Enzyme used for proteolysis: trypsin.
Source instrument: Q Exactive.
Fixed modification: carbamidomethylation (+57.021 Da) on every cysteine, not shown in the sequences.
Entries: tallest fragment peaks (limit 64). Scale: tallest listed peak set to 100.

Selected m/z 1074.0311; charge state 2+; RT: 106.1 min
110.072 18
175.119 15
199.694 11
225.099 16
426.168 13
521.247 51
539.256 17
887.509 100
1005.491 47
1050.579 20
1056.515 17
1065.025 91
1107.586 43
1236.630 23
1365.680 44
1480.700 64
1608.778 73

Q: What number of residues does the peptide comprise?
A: It has 19 residues.

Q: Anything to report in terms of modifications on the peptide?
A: No, none.

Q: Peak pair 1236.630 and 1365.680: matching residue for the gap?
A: The distance between the peaks is 129.050, which fits the residue mass of glutamate (E), 129.043.

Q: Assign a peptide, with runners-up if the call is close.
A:
1. HSNSIKDEEGYPAFALVNR	almost certain

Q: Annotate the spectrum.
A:
- immonium H, 110.072
- y1, 175.119
- b2, 225.099
- b4, 426.168
- b5-H2O, 521.247
- b5, 539.256
- y8, 887.509
- y18^2, 1005.491
- y9, 1050.579
- precursor-H2O^2, 1065.025
- y10, 1107.586
- y11, 1236.630
- y12, 1365.680
- y13, 1480.700
- y14, 1608.778

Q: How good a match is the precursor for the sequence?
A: Using the theoretical m/z of 1074.0294, one obtains an error of +1.5 ppm.

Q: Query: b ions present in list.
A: b2, b4 and b5.